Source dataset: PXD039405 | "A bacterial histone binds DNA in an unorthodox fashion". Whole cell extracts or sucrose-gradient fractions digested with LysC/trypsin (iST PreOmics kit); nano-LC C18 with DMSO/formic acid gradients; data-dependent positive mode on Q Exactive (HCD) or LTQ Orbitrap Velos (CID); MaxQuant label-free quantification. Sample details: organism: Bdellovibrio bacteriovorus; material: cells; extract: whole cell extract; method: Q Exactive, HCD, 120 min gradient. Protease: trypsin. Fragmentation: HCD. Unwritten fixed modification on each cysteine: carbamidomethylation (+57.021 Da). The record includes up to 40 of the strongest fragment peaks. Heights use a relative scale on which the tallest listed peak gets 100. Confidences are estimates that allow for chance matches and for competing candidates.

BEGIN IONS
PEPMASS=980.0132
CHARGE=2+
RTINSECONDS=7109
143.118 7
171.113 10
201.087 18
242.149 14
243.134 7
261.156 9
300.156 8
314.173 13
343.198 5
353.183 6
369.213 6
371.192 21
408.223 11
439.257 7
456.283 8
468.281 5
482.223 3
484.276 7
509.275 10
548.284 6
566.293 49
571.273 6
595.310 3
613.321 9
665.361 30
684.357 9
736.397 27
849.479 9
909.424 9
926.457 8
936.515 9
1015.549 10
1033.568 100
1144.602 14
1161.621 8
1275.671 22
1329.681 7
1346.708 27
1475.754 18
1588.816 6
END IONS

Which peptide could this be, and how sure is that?
GLAELEANQPSLAVGTFNK
Confidence: 99%

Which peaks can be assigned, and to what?
1033.568 (y10), 566.293 (y5), 665.361 (y6), 736.397 (y7), 1346.708 (y13), 1275.671 (y12), 371.192 (b4), 1475.754 (y14), 201.087 (internal AE), 242.149 (b3), 1144.602 (y11-NH3), 314.173 (internal LAE), 408.223 (y3), 171.113 (b2), 1015.549 (y10-H2O), 509.275 (y4), 684.357 (b7), 261.156 (y2), 909.424 (b9-NH3), 849.479 (y8), 936.515 (y9), 613.321 (b6), 1161.621 (y11), 456.283 (a5), 926.457 (b9), 484.276 (b5), 243.134 (internal EL), 1329.681 (y13-NH3), 143.118 (a2), 353.183 (b4-H2O), 548.284 (y5-H2O), 369.213 (internal PSLA), 1588.816 (y15), 343.198 (a4), 468.281 (internal PSLAV), 595.310 (b6-H2O)

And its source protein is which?
Tetratricopeptide repeat protein (B9G79_14350, A0A1Z3NB19, Bdellovibrio bacteriovorus), residues 201 to 219.